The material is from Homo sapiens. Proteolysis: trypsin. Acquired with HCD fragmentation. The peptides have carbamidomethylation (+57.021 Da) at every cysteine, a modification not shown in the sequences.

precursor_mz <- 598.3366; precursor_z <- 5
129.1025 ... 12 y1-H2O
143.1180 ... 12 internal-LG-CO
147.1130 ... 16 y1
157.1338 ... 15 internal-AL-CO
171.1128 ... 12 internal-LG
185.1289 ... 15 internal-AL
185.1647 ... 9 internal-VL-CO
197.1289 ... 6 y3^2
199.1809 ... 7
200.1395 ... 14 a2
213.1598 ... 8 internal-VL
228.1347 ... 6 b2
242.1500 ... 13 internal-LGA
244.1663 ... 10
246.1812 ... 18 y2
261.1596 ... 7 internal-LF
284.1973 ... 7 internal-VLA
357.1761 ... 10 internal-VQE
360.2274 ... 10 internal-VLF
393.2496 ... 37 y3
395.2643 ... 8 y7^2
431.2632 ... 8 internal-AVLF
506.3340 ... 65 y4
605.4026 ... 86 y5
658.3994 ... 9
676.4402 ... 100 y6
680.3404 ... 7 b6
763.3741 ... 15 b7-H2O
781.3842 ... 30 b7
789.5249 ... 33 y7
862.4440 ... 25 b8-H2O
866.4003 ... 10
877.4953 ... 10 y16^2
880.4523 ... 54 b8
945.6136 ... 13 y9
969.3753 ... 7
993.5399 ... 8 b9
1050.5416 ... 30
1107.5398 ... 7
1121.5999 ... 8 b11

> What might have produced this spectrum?
  NLSHLDTVLGALDVQEHSLGVLAVLFVK [very strong, 99%]

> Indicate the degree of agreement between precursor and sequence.
Calculated m/z: 598.3371; error: -0.8 ppm.

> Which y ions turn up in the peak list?
y1, y2, y3, y4, y5, y6, y7, y9 and y16.

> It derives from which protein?
COP9 signalosome complex subunit 3 (COPS3, Q9UNS2), residues 38 to 65.

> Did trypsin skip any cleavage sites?
None.